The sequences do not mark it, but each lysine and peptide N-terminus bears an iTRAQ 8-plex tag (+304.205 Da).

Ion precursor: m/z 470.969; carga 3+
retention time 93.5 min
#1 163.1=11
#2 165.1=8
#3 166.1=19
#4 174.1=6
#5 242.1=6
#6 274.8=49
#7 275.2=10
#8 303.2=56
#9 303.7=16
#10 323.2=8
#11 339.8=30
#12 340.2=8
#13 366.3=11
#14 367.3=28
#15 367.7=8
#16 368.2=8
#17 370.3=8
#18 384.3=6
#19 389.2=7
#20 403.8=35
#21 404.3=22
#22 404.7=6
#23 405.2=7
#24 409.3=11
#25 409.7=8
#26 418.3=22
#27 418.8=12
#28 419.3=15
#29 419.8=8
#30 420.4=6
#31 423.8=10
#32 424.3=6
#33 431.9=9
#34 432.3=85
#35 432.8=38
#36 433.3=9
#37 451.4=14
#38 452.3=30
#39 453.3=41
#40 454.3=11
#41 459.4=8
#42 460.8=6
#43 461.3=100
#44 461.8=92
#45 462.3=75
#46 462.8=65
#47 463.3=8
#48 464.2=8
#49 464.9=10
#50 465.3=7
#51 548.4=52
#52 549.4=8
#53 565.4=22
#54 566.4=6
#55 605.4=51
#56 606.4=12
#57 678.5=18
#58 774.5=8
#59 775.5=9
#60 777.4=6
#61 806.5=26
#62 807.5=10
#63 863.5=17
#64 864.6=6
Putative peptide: LFLQGPK 99%
PTMs: only the fixed ones
Formula: C53[13C]14H111N15[15N]2O15
Explained intensity: 39%
Bonds covered: 6 of 6
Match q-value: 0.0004
Protein: Pyruvate carboxylase, mitochondrial (PC, P11498)
Residues: 1037-1043
Taxon: Homo sapiens
Observed mass: 1409.885 Da
Marked peaks: y1 = 451.4 | y2 = 548.4 | y2(2+) = 274.8 | y3 = 605.4 | y3(2+) = 303.2 | y4(2+) = 367.3 | y5(2+) = 423.8 | b1 = 418.3 | b2 = 565.4 | b3 = 678.5 | b4 = 806.5 | b4(2+) = 403.8 | b5 = 863.5 | b5(2+) = 432.3 | y2 13C = 549.4 | b2 13C = 566.4 | y3 13C = 606.4 | b4 13C = 807.5 | b5 13C = 864.6

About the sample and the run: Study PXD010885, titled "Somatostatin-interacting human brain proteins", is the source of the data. Source species: Homo sapiens. Proteins were digested with trypsin. Recorded with CID fragmentation (instrument: Orbitrap Fusion ETD). Low-resolution MS/MS; allow 0.5 m/z on fragment masses.